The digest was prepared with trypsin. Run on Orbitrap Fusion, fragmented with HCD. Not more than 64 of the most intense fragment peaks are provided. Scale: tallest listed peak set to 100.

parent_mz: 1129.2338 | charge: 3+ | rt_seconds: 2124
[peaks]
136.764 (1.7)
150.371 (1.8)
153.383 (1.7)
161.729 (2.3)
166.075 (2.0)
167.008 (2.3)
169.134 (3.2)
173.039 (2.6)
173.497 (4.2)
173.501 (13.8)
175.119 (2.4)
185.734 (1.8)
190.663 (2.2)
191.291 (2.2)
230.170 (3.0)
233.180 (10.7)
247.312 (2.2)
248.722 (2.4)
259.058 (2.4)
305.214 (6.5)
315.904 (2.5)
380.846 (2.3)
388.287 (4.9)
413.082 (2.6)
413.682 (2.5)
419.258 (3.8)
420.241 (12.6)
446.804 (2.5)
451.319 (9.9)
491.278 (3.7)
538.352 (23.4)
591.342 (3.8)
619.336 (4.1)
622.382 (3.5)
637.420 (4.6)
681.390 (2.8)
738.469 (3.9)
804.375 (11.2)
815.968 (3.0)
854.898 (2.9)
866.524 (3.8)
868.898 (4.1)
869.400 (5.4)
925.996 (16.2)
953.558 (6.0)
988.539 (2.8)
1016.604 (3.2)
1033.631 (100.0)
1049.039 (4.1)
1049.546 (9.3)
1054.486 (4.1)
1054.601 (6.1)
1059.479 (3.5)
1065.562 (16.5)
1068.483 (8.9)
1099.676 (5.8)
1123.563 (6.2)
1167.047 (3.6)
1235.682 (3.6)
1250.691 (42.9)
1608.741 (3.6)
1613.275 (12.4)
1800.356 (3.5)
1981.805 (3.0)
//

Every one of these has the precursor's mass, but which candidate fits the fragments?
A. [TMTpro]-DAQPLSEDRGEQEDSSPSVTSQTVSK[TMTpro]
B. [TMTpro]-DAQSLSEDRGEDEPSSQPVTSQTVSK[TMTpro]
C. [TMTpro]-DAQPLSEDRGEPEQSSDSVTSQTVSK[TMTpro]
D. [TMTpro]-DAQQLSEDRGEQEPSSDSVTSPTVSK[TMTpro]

B: [TMTpro]-DAQSLSEDRGEDEPSSQPVTSQTVSK[TMTpro]. b and y ions with a match: 10 for A, 13 for B, 10 for C and 7 for D.

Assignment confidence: 99%
Matched peaks: y2 538.35, b1 420.24, b12²⁺ 804.38, y1 451.32, b17²⁺ 1068.48, cleaved tag 305.21, prec-NH3³⁺ 1123.56, y7 1054.60, y6 953.56, b13²⁺ iso1 869.40, y3 637.42, b13²⁺ 868.90, b3 619.34, y4 738.47, a3 591.34, y5 866.52, b2 491.28, b17-H2O²⁺ 1059.48